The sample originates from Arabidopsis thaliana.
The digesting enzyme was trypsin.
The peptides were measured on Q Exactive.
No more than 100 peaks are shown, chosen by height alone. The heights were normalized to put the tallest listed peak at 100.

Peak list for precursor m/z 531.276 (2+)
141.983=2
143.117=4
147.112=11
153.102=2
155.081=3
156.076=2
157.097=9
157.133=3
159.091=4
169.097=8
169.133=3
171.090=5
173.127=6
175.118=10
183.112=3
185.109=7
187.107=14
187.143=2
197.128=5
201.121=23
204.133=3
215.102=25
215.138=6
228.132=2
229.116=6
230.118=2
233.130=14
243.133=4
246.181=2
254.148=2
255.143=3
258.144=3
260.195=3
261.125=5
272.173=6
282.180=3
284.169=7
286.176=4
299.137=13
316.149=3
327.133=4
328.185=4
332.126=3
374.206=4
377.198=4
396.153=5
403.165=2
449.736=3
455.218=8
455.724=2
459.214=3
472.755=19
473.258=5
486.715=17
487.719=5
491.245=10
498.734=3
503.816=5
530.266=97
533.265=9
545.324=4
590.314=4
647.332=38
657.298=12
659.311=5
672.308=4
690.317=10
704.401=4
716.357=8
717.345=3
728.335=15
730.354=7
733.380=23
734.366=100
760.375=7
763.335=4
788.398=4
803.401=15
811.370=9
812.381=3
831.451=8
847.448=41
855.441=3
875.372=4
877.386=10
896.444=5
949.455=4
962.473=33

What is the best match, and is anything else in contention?
VDISGVNTEK
Probability: 99%

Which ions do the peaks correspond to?
147.112 y1
157.097 internal GV
173.127 internal IS-CO
183.112 internal IS-H2O
187.107 a2
201.121 internal IS
215.102 b2
229.116 internal DI
230.118 internal DI isotope
258.144 y2-H2O
316.149 internal DIS
328.185 b3
377.198 y3
491.245 y4
590.314 y5
647.332 y6
716.357 y7-H2O
717.345 y7-NH3
734.366 y7
847.448 y8
962.473 y9